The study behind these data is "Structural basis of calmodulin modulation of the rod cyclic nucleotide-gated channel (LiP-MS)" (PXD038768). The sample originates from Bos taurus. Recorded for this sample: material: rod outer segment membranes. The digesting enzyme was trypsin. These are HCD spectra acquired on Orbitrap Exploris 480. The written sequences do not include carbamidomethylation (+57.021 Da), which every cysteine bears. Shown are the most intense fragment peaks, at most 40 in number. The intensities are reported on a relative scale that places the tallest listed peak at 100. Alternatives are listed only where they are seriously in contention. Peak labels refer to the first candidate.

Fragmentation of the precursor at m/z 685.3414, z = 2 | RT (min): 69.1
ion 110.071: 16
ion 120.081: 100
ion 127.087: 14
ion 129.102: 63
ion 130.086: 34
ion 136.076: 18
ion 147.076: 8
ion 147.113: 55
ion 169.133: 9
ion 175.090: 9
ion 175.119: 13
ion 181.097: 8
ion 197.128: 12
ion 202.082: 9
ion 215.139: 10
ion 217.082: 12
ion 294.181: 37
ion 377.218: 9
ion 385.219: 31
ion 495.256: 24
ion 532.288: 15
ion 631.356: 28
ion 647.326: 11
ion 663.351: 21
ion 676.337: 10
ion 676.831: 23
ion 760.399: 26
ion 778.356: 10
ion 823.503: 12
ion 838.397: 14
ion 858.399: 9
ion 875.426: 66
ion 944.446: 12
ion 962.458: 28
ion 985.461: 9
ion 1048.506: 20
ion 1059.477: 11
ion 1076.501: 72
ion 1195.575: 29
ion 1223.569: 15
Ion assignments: 120.081 imm(F); 129.102 y1-H2O; 130.086 y1-NH3; 147.113 y1; 202.082 int(SN); 294.181 y2; 385.219 b3; 495.256 y4; 532.288 b4; 631.356 b5; 676.337 prec-H2O²⁺; 676.831 prec-NH3²⁺; 760.399 b6; 838.397 y7; 858.399 b7-NH3; 875.426 b7; 944.446 b8-H2O; 962.458 b8; 985.461 y8; 1048.506 a9; 1059.477 b9-NH3; 1076.501 b9; 1195.575 a10; 1223.569 b10
Best hit: RLDFVEDSNFK
Confidence in the match: confident
Other contenders: -
Modified residues: none
Formula: C61H92N16O20
Bonds covered: 8 of 10
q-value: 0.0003
Precursor neutral mass: 1368.668 Da
Termini: one end was not made by the enzyme
Order taken from the database: R1-D3